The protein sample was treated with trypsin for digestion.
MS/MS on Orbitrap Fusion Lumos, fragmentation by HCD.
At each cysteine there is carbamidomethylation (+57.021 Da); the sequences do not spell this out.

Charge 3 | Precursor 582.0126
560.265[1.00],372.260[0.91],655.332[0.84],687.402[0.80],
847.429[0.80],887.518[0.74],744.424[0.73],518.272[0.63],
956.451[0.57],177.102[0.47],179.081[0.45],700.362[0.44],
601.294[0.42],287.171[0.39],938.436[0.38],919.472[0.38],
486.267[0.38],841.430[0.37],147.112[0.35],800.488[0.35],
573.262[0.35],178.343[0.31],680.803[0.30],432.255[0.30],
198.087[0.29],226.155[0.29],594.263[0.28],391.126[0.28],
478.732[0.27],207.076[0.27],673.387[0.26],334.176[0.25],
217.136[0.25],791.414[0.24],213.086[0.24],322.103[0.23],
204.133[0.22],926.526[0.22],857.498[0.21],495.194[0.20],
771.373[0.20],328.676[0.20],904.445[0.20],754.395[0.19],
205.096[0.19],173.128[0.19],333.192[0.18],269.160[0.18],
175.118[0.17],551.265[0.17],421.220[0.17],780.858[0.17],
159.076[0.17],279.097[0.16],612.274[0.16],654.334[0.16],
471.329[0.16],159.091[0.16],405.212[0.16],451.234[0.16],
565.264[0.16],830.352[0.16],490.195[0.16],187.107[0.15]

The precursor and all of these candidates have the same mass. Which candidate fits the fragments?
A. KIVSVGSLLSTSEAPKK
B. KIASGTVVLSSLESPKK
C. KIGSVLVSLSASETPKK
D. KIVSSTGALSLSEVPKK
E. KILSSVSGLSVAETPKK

D. Matched b and y ion counts: 2 for A, 2 for B, 2 for C, 8 for D and 3 for E.

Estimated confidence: 0.99
Marked peaks: y1 +K at 147.112, y3 +PK at 372.260, y4 +V at 471.329, y6 +SE at 687.402, y7 +L at 800.488, y8 +S at 887.518, b7 at 673.387, b8 +A at 744.424, b10-H2O at 926.526
Probably co-isolated: NENHVFPDAIGHHIQNVTVHEGEHDSHGSIR/6 at m/z 581.28, with y1 at 175.118, y4 at 432.255, b4 at 495.194, b5 at 594.263, y7 at 771.373